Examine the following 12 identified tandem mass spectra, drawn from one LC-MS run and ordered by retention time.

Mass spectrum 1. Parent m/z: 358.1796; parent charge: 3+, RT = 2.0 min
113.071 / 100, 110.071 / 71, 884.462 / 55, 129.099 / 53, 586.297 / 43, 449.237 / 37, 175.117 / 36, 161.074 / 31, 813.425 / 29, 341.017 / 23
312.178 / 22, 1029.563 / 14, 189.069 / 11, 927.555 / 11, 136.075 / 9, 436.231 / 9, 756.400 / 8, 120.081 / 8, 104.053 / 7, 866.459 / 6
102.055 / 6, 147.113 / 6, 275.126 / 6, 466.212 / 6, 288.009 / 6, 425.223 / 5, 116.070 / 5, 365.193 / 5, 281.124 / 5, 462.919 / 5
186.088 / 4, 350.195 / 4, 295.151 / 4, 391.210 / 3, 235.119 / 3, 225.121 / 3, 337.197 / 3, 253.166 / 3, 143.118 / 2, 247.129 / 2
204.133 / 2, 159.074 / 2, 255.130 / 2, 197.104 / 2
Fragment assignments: 175.117 [y_1 +R], 312.178 [y_2 +H], 449.237 [y_3 +H], 225.121 [y_3²⁺], 586.297 [y_4 +H], 350.195 [y_5²⁺ +L], 756.400 [y_6 +G], 813.425 [y_7 +G], 884.462 [y_8 +A], 189.069 [b_2 +GM], 295.151 [y_2-NH3], 161.074 [a_2], 186.088 [AGG internal], 247.129 [HH-CO internal], 275.126 [HH internal], 365.193 [GGLH internal], 104.053 [immonium M], 110.071 [immonium H]
Shortlist: {"GMAGGLHHHR": "99%"}
Monoisotopic mass: 1071.5145 Da

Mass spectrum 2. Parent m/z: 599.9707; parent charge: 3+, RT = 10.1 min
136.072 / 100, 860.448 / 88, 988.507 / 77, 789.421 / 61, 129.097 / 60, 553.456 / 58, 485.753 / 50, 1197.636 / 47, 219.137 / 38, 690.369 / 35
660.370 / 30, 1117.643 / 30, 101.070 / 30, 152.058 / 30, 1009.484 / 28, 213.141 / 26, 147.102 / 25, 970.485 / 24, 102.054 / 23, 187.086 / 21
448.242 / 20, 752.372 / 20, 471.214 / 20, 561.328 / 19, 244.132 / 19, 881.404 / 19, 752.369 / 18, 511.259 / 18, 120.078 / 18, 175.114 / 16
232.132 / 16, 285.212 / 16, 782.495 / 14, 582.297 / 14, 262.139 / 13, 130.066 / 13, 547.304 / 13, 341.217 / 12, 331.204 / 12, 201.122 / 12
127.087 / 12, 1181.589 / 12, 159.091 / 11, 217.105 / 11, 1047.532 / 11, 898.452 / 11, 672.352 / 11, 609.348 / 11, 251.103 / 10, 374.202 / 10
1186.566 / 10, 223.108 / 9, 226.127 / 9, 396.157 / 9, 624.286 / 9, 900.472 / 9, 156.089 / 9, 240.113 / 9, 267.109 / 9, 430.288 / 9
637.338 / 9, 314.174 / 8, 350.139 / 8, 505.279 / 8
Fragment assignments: 262.139 [y_2 +DK], 448.242 [y_4 +SV], 561.328 [y_5 +I], 690.369 [y_6 +E], 789.421 [y_7 +V], 637.338 [b_6], 752.369 [b_7 +D], 881.404 [b_8 +E], 1009.484 [b_9 +Q], 244.132 [y_2-H2O], 672.352 [y_6-H2O], 900.472 [y_8-NH3], 609.348 [a_6], 101.070 [immonium Q], 102.054 [immonium E]
Shortlist: {"KHGSNIDEQVEISVDK": "99%"}
Monoisotopic mass: 1796.8905 Da
Further peaks fit a co-eluting peptide: IVQAETEVVGR/2 at m/z 600.83, with 341.217 [b_3], 660.370 [y_6], 860.448 [y_8], 988.507 [y_9]

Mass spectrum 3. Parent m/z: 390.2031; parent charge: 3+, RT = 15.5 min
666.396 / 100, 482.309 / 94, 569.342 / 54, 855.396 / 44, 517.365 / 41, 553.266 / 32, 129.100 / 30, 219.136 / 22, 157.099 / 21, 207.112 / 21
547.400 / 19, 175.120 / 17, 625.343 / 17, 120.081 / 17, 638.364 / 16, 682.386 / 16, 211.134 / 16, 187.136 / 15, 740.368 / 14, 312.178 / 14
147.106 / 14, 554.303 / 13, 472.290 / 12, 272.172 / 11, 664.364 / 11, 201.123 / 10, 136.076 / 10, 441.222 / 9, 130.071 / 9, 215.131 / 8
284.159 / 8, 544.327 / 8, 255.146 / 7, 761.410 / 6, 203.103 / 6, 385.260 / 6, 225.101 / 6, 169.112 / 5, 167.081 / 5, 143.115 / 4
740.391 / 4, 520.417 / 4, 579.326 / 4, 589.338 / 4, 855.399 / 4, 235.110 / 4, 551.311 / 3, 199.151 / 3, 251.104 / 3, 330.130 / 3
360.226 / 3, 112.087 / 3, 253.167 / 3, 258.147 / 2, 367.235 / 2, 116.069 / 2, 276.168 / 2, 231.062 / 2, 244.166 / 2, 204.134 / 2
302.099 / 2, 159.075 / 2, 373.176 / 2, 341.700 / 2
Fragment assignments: 175.120 [y_1 +R], 312.178 [y_2 +H], 441.222 [y_3 +E], 554.303 [y_4 +L], 625.343 [y_5 +A], 740.368 [y_6 +D], 855.396 [y_7 +D], 112.087 [immonium R-NH3]
Shortlist: {"ITVDDALEHR": "99%"}
Monoisotopic mass: 1167.5884 Da

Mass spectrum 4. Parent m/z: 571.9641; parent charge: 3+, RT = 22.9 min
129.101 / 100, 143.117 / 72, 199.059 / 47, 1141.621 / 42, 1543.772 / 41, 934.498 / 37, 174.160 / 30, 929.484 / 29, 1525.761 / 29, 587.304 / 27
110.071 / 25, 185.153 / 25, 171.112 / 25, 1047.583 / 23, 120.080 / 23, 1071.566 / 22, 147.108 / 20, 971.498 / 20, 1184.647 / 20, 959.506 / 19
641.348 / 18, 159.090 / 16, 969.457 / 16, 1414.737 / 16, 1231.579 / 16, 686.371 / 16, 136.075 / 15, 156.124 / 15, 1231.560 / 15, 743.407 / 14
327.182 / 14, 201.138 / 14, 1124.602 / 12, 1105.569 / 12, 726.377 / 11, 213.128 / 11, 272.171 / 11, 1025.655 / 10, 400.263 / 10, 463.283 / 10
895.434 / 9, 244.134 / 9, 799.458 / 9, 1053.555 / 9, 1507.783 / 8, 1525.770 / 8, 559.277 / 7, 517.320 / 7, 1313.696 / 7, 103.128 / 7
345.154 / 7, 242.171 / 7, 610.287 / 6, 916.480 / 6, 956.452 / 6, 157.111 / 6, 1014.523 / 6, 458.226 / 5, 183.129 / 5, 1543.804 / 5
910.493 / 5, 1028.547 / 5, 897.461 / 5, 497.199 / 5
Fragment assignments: 272.171 [y_2 +PR], 400.263 [y_3 +K], 934.498 [y_7], 1047.583 [y_8 +L], 1184.647 [y_9 +H], 1313.696 [y_10 +E], 1414.737 [y_11 +T], 1543.772 [y_12 +E], 171.112 [b_2 +GI], 916.480 [y_7-H2O], 1525.761 [y_12-H2O], 143.117 [a_2], 497.199 [ETEH internal], 110.071 [immonium H], 136.075 [immonium Y]
Shortlist: {"GIETEHLYEEIKPR": "99%"}
Monoisotopic mass: 1712.8733 Da

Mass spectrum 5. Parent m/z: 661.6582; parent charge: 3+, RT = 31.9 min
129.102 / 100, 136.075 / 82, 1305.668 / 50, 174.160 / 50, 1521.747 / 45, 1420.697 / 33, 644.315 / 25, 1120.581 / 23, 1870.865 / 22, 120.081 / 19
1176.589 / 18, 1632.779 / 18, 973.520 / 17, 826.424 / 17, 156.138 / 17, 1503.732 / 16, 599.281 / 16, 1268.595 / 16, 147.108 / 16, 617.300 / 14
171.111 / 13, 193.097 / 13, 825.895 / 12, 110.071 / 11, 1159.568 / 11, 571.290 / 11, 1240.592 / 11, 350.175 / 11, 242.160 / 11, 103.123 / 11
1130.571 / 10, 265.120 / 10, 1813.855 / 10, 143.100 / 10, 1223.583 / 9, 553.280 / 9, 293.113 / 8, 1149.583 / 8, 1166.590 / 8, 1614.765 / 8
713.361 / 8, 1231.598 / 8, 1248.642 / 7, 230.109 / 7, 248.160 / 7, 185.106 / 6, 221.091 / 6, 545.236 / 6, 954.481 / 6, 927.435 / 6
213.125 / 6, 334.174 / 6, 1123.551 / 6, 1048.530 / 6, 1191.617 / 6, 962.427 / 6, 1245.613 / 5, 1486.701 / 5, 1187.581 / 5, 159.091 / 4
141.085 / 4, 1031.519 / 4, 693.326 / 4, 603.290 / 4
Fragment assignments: 248.160 [y_2 +TK], 713.361 [y_6], 973.520 [y_8 +FL], 1120.581 [y_9 +F], 1191.617 [y_10 +A], 1248.642 [y_11 +G], 1305.668 [y_12 +G], 171.111 [b_2 +LG], 334.174 [b_3 +Y], 129.102 [y_1-H2O], 1231.598 [y_11-NH3], 1503.732 [y_14-NH3], 1632.779 [y_15-NH3], 110.071 [immonium H], 120.081 [immonium F], 136.075 [immonium Y]
Shortlist: {"LGYETNGGAFFLDRGHTK": "90%"}
Monoisotopic mass: 1981.9646 Da

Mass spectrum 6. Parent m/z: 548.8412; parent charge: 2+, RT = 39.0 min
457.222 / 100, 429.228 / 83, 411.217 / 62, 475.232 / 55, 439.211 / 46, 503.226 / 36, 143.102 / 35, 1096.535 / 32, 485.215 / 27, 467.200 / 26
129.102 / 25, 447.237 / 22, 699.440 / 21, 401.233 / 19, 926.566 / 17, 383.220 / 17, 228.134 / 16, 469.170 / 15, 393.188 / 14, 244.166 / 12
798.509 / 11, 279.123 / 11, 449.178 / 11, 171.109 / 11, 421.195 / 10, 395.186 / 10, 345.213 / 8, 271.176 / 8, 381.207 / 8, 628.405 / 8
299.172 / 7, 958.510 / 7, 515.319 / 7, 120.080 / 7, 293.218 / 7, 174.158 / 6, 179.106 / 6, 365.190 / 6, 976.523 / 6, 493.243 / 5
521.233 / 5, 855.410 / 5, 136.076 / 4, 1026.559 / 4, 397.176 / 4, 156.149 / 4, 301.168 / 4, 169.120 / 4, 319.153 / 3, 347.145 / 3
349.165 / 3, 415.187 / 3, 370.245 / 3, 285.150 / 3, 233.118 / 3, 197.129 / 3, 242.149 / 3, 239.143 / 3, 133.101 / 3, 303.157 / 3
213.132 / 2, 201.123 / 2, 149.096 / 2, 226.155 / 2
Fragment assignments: 244.166 [y_2 +PK], 345.213 [y_3 +T], 515.319 [y_5 +GI], 628.405 [y_6 +L], 699.440 [y_7 +A], 798.509 [y_8 +V], 926.566 [y_10 +GA], 228.134 [b_3 +GLG], 299.172 [b_4 +A], 129.102 [y_1-H2O], 226.155 [y_2-H2O], 271.176 [a_4]
Shortlist: {"GLGAVALGITPK": "90%"}
Monoisotopic mass: 1095.6652 Da

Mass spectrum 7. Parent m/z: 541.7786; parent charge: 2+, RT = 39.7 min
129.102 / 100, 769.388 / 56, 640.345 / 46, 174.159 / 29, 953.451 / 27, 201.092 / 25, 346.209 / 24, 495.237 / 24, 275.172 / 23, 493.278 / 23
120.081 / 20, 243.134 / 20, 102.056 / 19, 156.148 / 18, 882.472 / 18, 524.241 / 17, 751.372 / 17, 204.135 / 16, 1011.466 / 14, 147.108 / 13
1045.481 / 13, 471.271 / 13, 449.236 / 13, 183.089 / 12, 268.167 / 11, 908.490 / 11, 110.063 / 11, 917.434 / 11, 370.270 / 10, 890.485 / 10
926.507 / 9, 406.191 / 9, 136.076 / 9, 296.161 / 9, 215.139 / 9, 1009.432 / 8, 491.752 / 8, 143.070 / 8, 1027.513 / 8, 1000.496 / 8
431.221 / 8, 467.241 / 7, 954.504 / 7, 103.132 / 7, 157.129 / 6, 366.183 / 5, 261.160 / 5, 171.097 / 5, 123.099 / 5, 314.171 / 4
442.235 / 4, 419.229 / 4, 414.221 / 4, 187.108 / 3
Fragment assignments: 204.135 [y_2 +GK], 275.172 [y_3 +A], 346.209 [y_4 +A], 493.278 [y_5 +F], 640.345 [y_6 +F], 769.388 [y_7 +E], 882.472 [y_8 +I], 314.171 [b_3 +EAI], 129.102 [y_1-H2O], 187.108 [y_2-NH3], 751.372 [y_7-H2O], 296.161 [b_3-H2O], 102.056 [a_1], 366.183 [FFA internal], 120.081 [immonium F]
Shortlist: {"EAIEFFAAGK": "99%"}
Monoisotopic mass: 1081.5444 Da

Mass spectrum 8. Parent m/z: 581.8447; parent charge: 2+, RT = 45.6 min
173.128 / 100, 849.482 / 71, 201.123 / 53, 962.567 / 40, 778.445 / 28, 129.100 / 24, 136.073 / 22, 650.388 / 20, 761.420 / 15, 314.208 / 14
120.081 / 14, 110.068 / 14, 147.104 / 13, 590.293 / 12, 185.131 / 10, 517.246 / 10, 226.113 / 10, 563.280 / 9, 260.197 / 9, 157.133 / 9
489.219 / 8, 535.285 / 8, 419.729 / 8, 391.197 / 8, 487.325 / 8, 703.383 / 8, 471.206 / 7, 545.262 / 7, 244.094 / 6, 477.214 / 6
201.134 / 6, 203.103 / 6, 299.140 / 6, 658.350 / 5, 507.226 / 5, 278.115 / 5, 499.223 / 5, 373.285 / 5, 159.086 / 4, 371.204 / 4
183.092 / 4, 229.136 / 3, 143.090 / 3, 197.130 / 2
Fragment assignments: 260.197 [y_2 +LK], 373.285 [y_3 +I], 487.325 [y_4 +N], 650.388 [y_5 +Y], 778.445 [y_6 +Q], 849.482 [y_7 +A], 962.567 [y_8 +L], 201.123 [b_2 +SL], 314.208 [b_3 +L], 761.420 [y_6-NH3], 658.350 [b_6-H2O], 173.128 [a_2], 278.115 [YN internal], 391.197 [YNI internal], 136.073 [immonium Y]
Shortlist: {"SLLAQYNILK": "99%"}
Monoisotopic mass: 1161.6758 Da

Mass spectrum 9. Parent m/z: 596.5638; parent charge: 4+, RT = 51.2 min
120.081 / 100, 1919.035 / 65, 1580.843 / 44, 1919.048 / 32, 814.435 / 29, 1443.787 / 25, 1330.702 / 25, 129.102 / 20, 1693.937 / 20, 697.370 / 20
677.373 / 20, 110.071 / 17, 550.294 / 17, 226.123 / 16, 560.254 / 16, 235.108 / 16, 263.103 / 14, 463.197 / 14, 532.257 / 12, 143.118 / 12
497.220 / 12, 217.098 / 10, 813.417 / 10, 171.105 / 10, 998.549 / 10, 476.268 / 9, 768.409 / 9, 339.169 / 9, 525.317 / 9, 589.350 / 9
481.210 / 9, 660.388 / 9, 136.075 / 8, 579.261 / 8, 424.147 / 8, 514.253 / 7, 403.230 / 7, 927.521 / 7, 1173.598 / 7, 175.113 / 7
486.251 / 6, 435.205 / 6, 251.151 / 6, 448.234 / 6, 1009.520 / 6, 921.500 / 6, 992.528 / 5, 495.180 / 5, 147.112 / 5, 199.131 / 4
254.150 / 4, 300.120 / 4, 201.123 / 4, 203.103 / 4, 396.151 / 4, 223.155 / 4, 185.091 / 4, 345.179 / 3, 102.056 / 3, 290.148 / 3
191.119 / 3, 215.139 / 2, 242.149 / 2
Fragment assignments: 677.373 [y_5], 814.435 [y_6 +H], 927.521 [y_7 +L], 998.549 [y_8 +A], 1330.702 [y_11 +GFQ], 1443.787 [y_12 +L], 1580.843 [y_13 +H], 1693.937 [y_14 +L], 1919.035 [y_16 +PQ], 263.103 [b_2 +FD], 235.108 [a_2], 185.091 [TT-H2O internal], 203.103 [TT internal], 223.155 [LH-CO internal], 242.149 [QL internal], 251.151 [LH internal], 589.350 [PQLHL internal], 110.071 [immonium H], 120.081 [immonium F]
Shortlist: {"FDTTPQLHLGFQALHQFQVR": "99%"}
Monoisotopic mass: 2382.2233 Da

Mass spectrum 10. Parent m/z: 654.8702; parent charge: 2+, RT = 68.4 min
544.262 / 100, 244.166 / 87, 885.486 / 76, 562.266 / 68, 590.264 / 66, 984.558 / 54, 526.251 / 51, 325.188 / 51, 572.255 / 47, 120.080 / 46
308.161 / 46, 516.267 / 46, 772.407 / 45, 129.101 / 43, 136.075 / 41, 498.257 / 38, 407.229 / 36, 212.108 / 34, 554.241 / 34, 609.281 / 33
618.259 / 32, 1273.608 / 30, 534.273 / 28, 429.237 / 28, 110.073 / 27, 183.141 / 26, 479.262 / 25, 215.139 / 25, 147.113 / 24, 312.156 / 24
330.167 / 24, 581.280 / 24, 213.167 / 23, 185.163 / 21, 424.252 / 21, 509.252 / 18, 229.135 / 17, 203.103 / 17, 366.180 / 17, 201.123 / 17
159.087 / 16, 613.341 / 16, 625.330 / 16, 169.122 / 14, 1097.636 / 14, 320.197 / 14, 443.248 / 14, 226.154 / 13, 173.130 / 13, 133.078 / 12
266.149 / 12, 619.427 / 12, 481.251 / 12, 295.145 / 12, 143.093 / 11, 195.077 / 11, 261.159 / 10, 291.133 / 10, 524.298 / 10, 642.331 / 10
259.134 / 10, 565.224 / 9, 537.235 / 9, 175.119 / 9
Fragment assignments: 147.113 [y_1 +K], 244.166 [y_2 +P], 407.229 [y_3 +Y], 625.330 [y_5 +FA], 772.407 [y_6 +F], 885.486 [y_7 +I], 443.248 [y_7²⁺], 984.558 [y_8 +V], 1097.636 [y_9 +L], 325.188 [b_3 +NPL], 424.252 [b_4 +V], 129.101 [y_1-H2O], 226.154 [y_2-H2O], 195.077 [b_2-NH3], 308.161 [b_3-NH3], 366.180 [FFA internal], 479.262 [IFFA internal], 120.080 [immonium F], 136.075 [immonium Y]
Shortlist: {"NPLVIFFAYPK": "99%"}
Monoisotopic mass: 1307.7278 Da

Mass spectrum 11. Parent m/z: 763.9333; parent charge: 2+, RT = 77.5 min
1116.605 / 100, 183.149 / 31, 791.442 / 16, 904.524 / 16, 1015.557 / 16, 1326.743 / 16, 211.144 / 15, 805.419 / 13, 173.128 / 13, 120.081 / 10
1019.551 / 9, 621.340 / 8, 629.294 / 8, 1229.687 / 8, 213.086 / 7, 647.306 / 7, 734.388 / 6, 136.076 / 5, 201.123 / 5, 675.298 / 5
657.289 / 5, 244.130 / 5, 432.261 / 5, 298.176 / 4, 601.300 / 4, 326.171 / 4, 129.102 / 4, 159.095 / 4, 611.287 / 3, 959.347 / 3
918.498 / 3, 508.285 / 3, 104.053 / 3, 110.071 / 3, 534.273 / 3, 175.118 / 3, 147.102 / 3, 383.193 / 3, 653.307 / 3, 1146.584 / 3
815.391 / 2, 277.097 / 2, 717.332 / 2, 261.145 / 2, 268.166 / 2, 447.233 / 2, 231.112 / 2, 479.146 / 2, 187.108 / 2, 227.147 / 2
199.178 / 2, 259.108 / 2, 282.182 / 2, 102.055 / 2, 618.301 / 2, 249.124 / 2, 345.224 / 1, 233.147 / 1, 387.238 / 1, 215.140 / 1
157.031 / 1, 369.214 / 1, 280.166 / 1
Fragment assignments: 175.118 [y_1 +R], 345.224 [y_3 +AV], 621.340 [y_5 +FE], 791.442 [y_7 +GI], 904.524 [y_8 +L], 1019.551 [y_9 +D], 1116.605 [y_10 +P], 1229.687 [y_11 +L], 1326.743 [y_12 +P], 201.123 [b_2 +SI], 298.176 [b_3 +P], 280.166 [b_3-H2O], 173.128 [a_2], 183.149 [IP-CO internal], 211.144 [IP internal], 213.086 [PD internal], 326.171 [LPD internal], 383.193 [PDLG internal], 102.055 [immonium E], 120.081 [immonium F]
Shortlist: {"SIPLPDLGIFEAVR": "99%"}
Monoisotopic mass: 1525.8504 Da

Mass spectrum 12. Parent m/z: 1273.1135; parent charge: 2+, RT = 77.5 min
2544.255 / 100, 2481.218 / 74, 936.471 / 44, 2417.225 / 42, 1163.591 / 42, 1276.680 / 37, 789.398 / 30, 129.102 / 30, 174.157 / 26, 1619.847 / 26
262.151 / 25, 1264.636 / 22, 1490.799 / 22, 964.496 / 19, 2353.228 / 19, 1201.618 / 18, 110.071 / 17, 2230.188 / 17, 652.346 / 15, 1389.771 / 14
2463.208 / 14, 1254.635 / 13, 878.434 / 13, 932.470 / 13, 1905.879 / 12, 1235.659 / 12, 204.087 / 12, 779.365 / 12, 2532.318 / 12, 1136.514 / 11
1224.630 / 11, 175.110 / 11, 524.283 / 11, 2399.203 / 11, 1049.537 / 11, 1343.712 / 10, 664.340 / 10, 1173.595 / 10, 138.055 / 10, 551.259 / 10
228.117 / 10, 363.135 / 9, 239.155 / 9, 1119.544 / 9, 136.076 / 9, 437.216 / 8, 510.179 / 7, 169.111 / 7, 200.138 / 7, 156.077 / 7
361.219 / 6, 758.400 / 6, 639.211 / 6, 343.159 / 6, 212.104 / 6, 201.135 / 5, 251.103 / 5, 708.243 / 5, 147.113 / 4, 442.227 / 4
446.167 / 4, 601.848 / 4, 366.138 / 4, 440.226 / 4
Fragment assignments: 361.219 [y_3 +SVR], 524.283 [y_4 +Y], 652.346 [y_5 +Q], 789.398 [y_6 +H], 936.471 [y_7 +F], 1049.537 [y_8 +I], 1163.591 [y_9 +N], 1276.680 [y_10 +I], 1389.771 [y_11 +I], 1490.799 [y_12 +T], 1619.847 [y_13 +E], 363.135 [b_3 +M[Oxidation]SQ], 639.211 [b_5 +M[Oxidation]E], 1136.514 [b_19²⁺], 446.167 [b_4-CH4SO], 708.243 [b_6-H2O], 110.071 [immonium H], 136.076 [immonium Y]
Shortlist: {"M[Oxidation]SQM[Oxidation]ESSIETIINIFHQYSVR": "90%"}
Monoisotopic mass: 2544.1989 Da

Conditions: The protein sample was treated with trypsin for digestion.